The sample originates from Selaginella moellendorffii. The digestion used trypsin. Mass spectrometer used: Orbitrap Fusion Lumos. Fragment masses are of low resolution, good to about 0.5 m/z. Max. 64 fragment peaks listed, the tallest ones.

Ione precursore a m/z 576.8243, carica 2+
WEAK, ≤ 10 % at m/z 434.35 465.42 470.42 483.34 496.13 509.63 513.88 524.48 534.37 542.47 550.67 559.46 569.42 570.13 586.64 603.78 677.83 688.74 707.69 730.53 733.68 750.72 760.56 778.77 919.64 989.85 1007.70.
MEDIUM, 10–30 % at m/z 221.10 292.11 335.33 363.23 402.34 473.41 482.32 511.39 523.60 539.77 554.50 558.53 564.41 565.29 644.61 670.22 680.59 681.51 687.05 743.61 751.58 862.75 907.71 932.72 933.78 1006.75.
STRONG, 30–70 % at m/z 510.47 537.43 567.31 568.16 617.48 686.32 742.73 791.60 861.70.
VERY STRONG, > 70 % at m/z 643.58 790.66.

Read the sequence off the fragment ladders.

The precursor ion at m/z 576.8243 carries charge 2+, so its neutral mass is 1151.634 Da.

y ions: C-terminus first, starting mass water plus a proton (19.018):
y(n) 402.34: +383.32 = a gap that this step does not resolve
y(n) 473.41: +71.07 = A
y(n) 586.64: +113.23 = L/I
y(n) 643.58: +56.94 = G
y(n) 790.66: +147.08 = F
y(n) 861.70: +71.04 = A
y(n) 932.72: +71.02 = A
y(n) 989.85: +57.13 = G
Delta mass, final y ion to intact peptide (MH+): 162.79 = Y

The b series goes from the N-terminus, and its starting value is a proton (1.007):
b2 221.10: +220.09 = a gap that may be G + Y (this step gives no order)
b3 292.11: +71.01 = A
b4 363.23: +71.12 = A
b5 510.47: +147.24 = F
b6 567.31: +56.84 = G
b7 680.59: +113.28 = L/I
b8 751.58: +70.99 = A
b(n) 907.71: +156.13 = a gap that may be R, or G + V (this step gives no order)
b(n) 1006.75: +99.04 = V
End of the b ladder to MH+ - H2O: 127.88 = K/Q

Result: YGAAFGLA(156.13 Da)V(K/Q), incomplete where a mass is shown. Leu and Ile weigh the same, so both are written L.

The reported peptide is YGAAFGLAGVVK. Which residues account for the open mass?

156.13 Da is GV, whose residues add up to 156.090.
The whole peptide comes to 1151.634 Da, against 1151.634 measured.

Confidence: 99%
Fragment matches: y4 at 402.34, y5 at 473.41, y6 at 586.64, y7 at 643.58, y8 at 790.66, y9 at 861.70, y10 at 932.72, y11 at 989.85, b2 at 221.10, b3 at 292.11, b4 at 363.23, b5 at 510.47, b6 at 567.31, b7 at 680.59, b8 at 751.58, b10 at 907.71, b11 at 1006.75, y6-NH3 at 569.42, b8-H2O at 733.68, a4 at 335.33, a5 at 482.32, precursor-H2O^2+ at 568.16, b5 iso1 at 511.39, y7 iso1 at 644.61, y8 iso1 at 791.60, y9 iso1 at 862.75, y10 iso1 at 933.78, b11 iso1 at 1007.70